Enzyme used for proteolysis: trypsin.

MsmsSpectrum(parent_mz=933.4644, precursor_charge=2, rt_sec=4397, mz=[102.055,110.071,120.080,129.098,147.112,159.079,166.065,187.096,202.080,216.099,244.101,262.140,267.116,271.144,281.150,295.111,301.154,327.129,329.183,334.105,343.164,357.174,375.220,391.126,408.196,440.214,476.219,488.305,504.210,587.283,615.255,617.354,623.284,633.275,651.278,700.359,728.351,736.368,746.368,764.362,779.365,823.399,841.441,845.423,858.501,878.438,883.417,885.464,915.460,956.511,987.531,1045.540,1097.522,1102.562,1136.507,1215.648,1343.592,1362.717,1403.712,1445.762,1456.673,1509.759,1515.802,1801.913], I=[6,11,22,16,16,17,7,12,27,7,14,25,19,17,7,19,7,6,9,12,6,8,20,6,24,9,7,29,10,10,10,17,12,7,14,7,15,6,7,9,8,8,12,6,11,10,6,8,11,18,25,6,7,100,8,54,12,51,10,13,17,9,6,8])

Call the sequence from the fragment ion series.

The precursor appears at m/z 933.4644 with charge 2+; its neutral mass is 1864.914 Da.

y series from the C-terminal end, starting value H2O + H+ (19.018):
y1 147.112: +128.094 = K
y2 262.140: +115.028 = D
y3 375.220: +113.080 = L/I
y4 488.305: +113.085 = L/I
y5 617.354: +129.049 = E
y7 858.501: +241.147 = possibly L/I + Q (order not shown)
y8 987.531: +129.030 = E
y9 1102.562: +115.031 = D
y10 1215.648: +113.086 = L/I
y11 1362.717: +147.069 = F
y12 1509.759: +147.042 = M(+15.99)
Last y -> MH+ (whole peptide): 356.16 = a gap, left open

Here is the b series, read from the N-terminus and starting from a proton (1.007):
b(n) 357.174: +356.167 = a gap, left open
b(n) 504.210: +147.036 = M(+15.99)
b(n) 651.278: +147.068 = F
b(n) 764.362: +113.084 = L/I
b(n) 1136.507: +372.145 = a gap consistent with W + W

The complement of y 858.501 lies 128.08 from b 1136.507: Q
The complement of y 617.354 lies 113.07 from b 1136.507: L/I

These singly charged ions give only part of the sequence: <gap 356.167>M[+15.9949]FLDEQLELLDK. Leu and Ile weigh the same, so both are written L.

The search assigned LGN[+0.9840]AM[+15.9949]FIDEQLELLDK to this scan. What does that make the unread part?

LGN[+0.9840]A accounts for the 356.167 gap (calc. 356.170).
Calculated mass 1864.913 Da; observed 1864.914 Da.

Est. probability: 0.95
Peaks accounted for:
1102.562: y9
1215.648: y10
1362.717: y11
488.305: y4
262.140: y2
987.531: y8
408.196: int. M[+15.9949]FI
120.080: F immonium
375.220: y3
267.116: int. M[+15.9949]F-CO
295.111: int. M[+15.9949]F
617.354: y5
147.112: y1
651.278: b6
334.105: int. N[+0.9840]AM[+15.9949]
623.284: a6
858.501: y7
587.283: b6-CH4SO
504.210: b5
1509.759: y12
329.183: a4
440.214: b5-CH4SO
764.362: b7
357.174: b4
1136.507: b10
476.219: a5
633.275: b6-H2O
391.126: int. GN[+0.9840]AM[+15.9949]
736.368: a7
102.055: E immonium